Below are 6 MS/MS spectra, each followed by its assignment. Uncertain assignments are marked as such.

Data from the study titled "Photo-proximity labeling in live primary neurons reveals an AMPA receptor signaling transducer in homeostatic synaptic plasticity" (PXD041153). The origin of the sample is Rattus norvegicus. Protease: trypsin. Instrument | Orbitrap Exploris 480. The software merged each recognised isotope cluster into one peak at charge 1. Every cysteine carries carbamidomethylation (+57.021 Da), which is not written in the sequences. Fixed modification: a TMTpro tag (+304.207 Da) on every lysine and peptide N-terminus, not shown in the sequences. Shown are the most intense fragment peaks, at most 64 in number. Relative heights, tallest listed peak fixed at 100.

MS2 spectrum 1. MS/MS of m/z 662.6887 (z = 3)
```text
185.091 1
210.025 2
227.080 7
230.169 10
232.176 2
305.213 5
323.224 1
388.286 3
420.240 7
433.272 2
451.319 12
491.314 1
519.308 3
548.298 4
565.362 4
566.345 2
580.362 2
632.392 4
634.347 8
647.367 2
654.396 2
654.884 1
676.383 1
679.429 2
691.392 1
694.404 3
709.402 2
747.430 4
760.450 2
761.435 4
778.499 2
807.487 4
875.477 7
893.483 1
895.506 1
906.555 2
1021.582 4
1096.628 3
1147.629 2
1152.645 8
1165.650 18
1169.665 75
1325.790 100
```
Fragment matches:
451.32 y1 +K
580.36 y2 +E
709.40 y3 +E
895.51 y5 +SV
634.35 b5
747.43 b6 +L
691.39 y3-H2O
305.21 whole tag
Candidate: GSAGGLCSPSVEEK [90%]
Error: +2.9 ppm; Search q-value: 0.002

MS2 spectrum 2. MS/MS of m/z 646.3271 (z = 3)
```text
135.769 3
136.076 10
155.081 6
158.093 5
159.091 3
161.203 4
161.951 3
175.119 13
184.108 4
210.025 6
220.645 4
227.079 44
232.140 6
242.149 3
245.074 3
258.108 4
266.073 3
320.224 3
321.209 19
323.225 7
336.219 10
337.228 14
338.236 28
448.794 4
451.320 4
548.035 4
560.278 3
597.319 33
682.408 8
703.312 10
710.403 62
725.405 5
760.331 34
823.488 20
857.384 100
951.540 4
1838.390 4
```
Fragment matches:
175.12 y1 +R
232.14 y2 +G
703.31 y9
760.33 y10 +G
857.38 y11 +P
597.32 b2 +YE
710.40 b3 +L
823.49 b4 +L
951.54 b5 +Q
158.09 y1-NH3
682.41 a3
155.08 int(PG)
242.15 int(LQ)
258.11 int(QE)
136.08 Imm-Y
Candidate: YELLQEPGGGGGGGEGR [99%]
Error: -0.8 ppm; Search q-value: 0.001

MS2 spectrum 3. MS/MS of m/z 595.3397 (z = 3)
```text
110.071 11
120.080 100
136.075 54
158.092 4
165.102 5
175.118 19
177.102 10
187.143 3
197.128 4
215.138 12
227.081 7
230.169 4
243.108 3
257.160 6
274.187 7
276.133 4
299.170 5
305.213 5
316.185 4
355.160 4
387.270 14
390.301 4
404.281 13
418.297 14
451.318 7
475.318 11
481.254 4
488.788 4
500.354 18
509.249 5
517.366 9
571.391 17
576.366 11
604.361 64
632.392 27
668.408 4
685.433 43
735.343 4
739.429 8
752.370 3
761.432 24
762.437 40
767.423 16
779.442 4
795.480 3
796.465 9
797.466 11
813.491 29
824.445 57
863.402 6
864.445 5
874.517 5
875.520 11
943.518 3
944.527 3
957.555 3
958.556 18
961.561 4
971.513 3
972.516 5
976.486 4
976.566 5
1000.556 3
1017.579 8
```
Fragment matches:
175.12 y1 +R
274.19 y2 +V
387.27 y3 +I
500.35 y4 +L
571.39 y5 +A
685.43 y6 +N
813.49 y7 +Q
1017.58 y9 +GF
418.30 b1 +L
475.32 b2 +G
604.36 b3 +E
767.42 b4 +Y
824.45 b5 +G
971.51 b6 +F
158.09 y1-NH3
257.16 y2-NH3
668.41 y6-NH3
796.47 y7-NH3
1000.56 y9-NH3
390.30 a1
576.37 a3
739.43 a4
943.52 a6
243.11 int(QN)
276.13 int(FQ)
299.17 int(NAL)
120.08 Imm-F
136.08 Imm-Y
305.21 whole tag
944.53 a6 13C
Candidate: LGEYGFQNALIVR [80%]; alternatively LGEYGFQNAILVR [15%]
I/L variants: identical fragment masses.

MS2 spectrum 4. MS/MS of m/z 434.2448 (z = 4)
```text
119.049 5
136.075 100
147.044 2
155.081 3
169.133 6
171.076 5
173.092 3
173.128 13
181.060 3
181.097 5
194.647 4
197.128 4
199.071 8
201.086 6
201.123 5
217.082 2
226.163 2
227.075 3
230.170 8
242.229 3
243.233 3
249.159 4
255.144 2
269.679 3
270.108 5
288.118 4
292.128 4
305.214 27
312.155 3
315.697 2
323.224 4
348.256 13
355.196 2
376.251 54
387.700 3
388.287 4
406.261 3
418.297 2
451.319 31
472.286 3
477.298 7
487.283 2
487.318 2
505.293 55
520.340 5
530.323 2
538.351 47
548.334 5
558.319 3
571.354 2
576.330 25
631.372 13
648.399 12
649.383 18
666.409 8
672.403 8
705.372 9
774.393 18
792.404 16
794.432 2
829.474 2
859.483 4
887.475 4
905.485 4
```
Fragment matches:
451.32 y1 +K
226.16 y1(2+)
538.35 y2 +S
269.68 y2(2+)
666.41 y3 +Q
829.47 y4 +Y
376.25 b1 +A
505.29 b2 +E
576.33 b3 +A
705.37 b4 +E
792.40 b5 +S
905.49 b6 +L
520.34 y2-H2O
648.40 y3-H2O
649.38 y3-NH3
487.28 b2-H2O
558.32 b3-H2O
774.39 b5-H2O
887.48 b6-H2O
348.26 a1
477.30 a2
548.33 a3
173.09 int(EA-CO)
173.13 int(SL-CO)
199.07 int(ES-H2O)
201.09 int(EA)
201.12 int(SL)
217.08 int(ES)
270.11 int(AES-H2O)
288.12 int(AES)
292.13 int(YQ)
136.08 Imm-Y
305.21 whole tag
Candidate: AEAESLYQSK [99%]
Error: +0.5 ppm; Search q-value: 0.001

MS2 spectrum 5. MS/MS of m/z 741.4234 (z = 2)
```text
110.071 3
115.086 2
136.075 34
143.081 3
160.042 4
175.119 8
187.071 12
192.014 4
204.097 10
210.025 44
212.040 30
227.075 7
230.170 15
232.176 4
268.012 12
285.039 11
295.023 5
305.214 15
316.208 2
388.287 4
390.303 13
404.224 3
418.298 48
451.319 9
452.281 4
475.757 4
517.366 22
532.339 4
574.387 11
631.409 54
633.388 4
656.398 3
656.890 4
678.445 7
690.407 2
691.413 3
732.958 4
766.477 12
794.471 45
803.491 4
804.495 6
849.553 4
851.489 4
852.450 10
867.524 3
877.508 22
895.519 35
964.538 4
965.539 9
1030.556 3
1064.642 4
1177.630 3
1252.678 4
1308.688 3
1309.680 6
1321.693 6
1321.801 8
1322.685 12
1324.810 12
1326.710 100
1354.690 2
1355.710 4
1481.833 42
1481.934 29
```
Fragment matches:
175.12 y1 +R
404.22 y3 +TQ
1030.56 y9
452.28 b1 +F
852.45 b5
965.54 b6 +L
1481.83 p
305.21 whole tag
Candidate: FNASQLITQR [45%]; alternatively another sequence or form [55%]

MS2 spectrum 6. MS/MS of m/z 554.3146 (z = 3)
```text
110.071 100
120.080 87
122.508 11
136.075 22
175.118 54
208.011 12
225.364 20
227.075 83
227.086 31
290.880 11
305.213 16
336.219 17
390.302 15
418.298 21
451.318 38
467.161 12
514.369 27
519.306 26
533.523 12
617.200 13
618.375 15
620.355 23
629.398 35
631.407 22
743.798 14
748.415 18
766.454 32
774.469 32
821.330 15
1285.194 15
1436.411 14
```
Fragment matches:
175.12 y1 +R
514.37 y4 +ILI
629.40 y5 +D
766.45 y6 +H
418.30 b1 +L
620.36 b3 +SD
748.42 b4 +Q
390.30 a1
110.07 Imm-H
120.08 Imm-F
305.21 whole tag
Candidate: LSDQFHDILIR [95%]
Error: -3.0 ppm; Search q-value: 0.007